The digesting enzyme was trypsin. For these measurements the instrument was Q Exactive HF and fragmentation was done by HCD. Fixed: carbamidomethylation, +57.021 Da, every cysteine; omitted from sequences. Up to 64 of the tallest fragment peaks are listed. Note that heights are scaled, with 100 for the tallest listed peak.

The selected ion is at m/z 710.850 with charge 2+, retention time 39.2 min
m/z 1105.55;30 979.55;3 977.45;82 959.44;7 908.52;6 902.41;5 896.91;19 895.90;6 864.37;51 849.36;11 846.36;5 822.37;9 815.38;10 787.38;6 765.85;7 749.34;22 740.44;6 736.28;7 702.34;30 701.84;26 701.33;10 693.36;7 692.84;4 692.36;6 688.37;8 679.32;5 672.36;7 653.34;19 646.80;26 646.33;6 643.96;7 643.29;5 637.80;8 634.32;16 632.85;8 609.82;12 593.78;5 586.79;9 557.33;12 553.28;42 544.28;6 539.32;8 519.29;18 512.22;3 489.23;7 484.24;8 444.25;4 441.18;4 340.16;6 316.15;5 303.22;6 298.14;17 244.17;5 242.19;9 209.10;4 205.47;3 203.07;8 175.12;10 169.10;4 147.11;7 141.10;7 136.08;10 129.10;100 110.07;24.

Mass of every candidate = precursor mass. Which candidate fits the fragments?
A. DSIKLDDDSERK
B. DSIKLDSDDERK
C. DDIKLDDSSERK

Option A. Matches among the b and y ions: 20 for A, 16 for B and 7 for C.

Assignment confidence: almost certain
Peak labels:
129.10 y1-H2O
147.11 y1
203.07 b2
242.19 IK internal
298.14 b3-H2O
303.22 y2
316.15 b3
444.25 b4
489.23 y8 2+
519.29 y4
539.32 b5-H2O
553.28 y9 2+
557.33 b5
609.82 y10 2+
634.32 y5
637.80 b11 2+
653.34 y11 2+
672.36 b6
701.84 parent-H2O 2+
702.34 parent-NH3 2+
749.34 y6
787.38 b7
846.36 y7-H2O
864.37 y7
902.41 b8
959.44 y8-H2O
977.45 y8
1105.55 y9